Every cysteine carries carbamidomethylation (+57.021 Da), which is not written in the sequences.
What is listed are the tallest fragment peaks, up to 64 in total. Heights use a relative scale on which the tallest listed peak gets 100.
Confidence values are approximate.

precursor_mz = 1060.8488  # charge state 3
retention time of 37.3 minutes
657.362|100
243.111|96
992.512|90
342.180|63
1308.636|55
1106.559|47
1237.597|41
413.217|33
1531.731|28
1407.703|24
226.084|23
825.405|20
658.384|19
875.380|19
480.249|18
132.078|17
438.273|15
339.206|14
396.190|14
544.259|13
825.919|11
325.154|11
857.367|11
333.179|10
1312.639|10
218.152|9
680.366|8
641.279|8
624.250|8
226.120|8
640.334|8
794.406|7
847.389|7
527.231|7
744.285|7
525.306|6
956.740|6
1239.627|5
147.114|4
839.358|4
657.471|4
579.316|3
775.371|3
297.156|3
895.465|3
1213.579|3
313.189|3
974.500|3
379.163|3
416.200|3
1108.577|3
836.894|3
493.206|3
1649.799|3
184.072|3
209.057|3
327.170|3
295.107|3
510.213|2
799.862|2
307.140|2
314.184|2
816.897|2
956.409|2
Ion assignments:
147.114,y(1)
218.152,y(2)
333.179,y(3)
480.249,y(4)
579.316,y(5)
680.366,y(6)
794.406,y(7)
895.465,y(8)
992.512,y(9)
1106.559,y(10)
1237.597,y(11)
1308.636,y(12)
1407.703,y(13)
1649.799,y(15)
825.405,y(15) 2+
974.500,y(9)-H2O
816.897,y(15)-NH3 2+
243.111,NQ internal
314.184,AKN internal
342.180,NQV internal
413.217,NQVA internal
416.200,VAMN internal
Suggested sequence: (+42.01)-AFTDTERLIGDAAKNQVAMNPTNTVFDAK, 0.85 / AFTDTERLIGDAAK(+42.01)NQVAMNPTNTVFDAK, 0.05
The doubt is over which residue is modified.
Mods: acetylation on the N-terminus
Calculated mass: 3179.5557 Da
Precursor error: -9.8 ppm
Share of listed intensity explained: 56%
From protein: Heat shock cognate 71 kDa protein (HSPA8, P11142)
Protein positions: 43-71
Organism: Homo sapiens
Measured neutral mass: 3179.525 Da
Order taken from the database: A1-K14, N15-Q16

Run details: In terms of species, the sample is from Homo sapiens. These are HCD spectra.